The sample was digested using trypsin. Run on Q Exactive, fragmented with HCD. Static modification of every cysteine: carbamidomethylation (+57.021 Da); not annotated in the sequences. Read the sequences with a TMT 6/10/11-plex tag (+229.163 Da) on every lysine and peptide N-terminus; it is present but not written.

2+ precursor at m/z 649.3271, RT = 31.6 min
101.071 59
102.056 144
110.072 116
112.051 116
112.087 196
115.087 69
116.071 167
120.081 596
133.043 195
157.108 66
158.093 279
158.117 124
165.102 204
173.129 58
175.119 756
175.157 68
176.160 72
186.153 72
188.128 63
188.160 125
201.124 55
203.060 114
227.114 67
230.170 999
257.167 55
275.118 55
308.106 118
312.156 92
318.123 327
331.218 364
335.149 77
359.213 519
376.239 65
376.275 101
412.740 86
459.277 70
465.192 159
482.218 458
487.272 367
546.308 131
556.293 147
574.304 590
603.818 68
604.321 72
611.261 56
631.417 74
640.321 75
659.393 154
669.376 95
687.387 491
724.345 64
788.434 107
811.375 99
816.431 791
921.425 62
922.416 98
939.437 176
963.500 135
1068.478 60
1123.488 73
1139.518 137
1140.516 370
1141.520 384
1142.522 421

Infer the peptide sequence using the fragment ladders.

Precursor at m/z 649.3271 and 2+, hence neutral mass 1296.640 Da.

For the y series, read from the C-terminus and start from water plus a proton (19.018):
y1 175.119: +156.101 = R
y2 335.149: +160.030 = C(+57.02)
y3 482.218: +147.069 = F
y4 611.261: +129.043 = E
y5 724.345: +113.084 = L/I
y6 811.375: +87.030 = S
y7 939.437: +128.062 = Q
From the end of the y ladder to the whole peptide (MH+): 358.21 = E with the terminal +229.16

b series read N-terminus first; origin at a proton (1.007):
b1 359.213: +358.206 = E with the terminal +229.16
b2 487.272: +128.059 = Q
b3 574.304: +87.032 = S
b4 687.387: +113.083 = L/I
b5 816.431: +129.044 = E
b6 963.500: +147.069 = F
Interval from the last b ion to the full peptide (MH+ less H2O): 316.14 = maybe C(+57.02) + R; order not shown

The spectrum matches EQSLEFCR, whose calculated mass is 1296.634 Da. The steps do not tell L from I, so the letters chosen there are not shown by the ladders.

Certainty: firm, 99%
Interpreted peaks: 230.17 [cleaved tag], 816.43 [b5], 175.12 [y1], 120.08 [imm. F], 574.30 [b3], 359.21 [b1], 687.39 [b4], 482.22 [y3], 487.27 [b2], 331.22 [a1], 318.12 [y2-NH3], 158.09 [y1-NH3], 112.09 [imm. R-NH3], 133.04 [imm. C(cam)], 939.44 [y7], 465.19 [y3-NH3], 659.39 [a4], 556.29 [b3-H2O], 102.06 [imm. E], 963.50 [b6], 546.31 [a3], 308.11 [internal-FC], 788.43 [a5], 811.38 [y6], 922.42 [y7-NH3], 669.38 [b4-H2O], 335.15 [y2], 640.32 [precursor-H2O++], 459.28 [a2], 157.11 [y1-H2O], 724.35 [y5], 921.43 [y7-H2O], 101.07 [imm. Q], 173.13 [internal-SL-CO], 611.26 [y4], 201.12 [internal-SL]